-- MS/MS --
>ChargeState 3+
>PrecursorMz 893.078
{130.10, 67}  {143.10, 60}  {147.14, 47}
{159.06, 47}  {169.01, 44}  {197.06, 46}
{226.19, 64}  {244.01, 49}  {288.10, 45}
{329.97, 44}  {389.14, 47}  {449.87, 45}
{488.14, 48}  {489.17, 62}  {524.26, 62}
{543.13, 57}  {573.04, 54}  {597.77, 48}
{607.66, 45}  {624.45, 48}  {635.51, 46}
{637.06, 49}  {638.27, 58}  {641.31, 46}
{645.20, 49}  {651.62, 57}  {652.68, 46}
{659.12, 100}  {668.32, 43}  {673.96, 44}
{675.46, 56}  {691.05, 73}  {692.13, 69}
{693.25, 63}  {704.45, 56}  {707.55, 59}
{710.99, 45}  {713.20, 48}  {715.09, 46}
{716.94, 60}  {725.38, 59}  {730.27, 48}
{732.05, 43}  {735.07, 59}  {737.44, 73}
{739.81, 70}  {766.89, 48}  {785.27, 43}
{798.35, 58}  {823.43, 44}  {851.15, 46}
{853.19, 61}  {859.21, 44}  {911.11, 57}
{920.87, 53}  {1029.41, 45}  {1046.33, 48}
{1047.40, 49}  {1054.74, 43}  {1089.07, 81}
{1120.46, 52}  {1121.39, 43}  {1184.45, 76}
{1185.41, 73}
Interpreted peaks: nothing assigned
Proposed sequence: not identified

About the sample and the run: The sample was taken from Mus musculus. The mass spectrometer used for acquisition was Orbitrap Fusion Lumos. MS2 resolution: low (0.5 m/z tolerance).